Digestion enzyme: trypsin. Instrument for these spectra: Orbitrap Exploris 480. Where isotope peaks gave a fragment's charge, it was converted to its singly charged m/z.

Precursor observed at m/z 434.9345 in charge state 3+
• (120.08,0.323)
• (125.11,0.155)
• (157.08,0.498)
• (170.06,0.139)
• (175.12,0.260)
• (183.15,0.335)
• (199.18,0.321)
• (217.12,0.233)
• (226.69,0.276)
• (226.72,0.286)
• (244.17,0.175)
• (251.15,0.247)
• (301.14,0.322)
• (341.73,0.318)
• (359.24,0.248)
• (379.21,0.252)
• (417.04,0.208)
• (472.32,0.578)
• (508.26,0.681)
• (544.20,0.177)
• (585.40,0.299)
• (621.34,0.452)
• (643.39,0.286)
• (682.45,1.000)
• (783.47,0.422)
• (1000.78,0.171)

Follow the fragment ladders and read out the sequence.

Precursor record: m/z 434.9345 | charge 3+ | neutral mass 1301.782 Da.

Reading the y ions from the C-terminus, with water plus a proton (19.018) as the start:
y1 175.12: +156.10 = R
y3 359.24: +184.12 = perhaps A + L/I (order unknown)
y4 472.32: +113.08 = L/I
y5 585.40: +113.08 = L/I
y6 682.45: +97.05 = P
From: last y ion; to: whole peptide (MH+); difference: 620.34 = an unresolved gap

With a proton (1.007) as the starting point, the b ladder from the N-terminus reads:
b2 251.15: +250.14 = perhaps H + L/I (order unknown)
b3 379.21: +128.06 = Q
b4 508.26: +129.05 = E
b5 621.34: +113.08 = L/I

Together the steps give [250.14]QELPLL[184.12]R, with each open stretch written as its mass. L = Leu or Ile.

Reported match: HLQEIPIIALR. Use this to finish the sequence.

250.14 = HL (calculated 250.143)
184.12 = AL (calculated 184.121)
Calculated mass 1301.782 Da; observed 1301.782 Da.

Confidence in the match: high
Fragment annotation: 175.12 (y1) | 251.15 (b2) | 341.73 (y6++) | 359.24 (y3) | 379.21 (b3) | 472.32 (y4) | 508.26 (b4) | 585.40 (y5) | 621.34 (b5) | 682.45 (y6)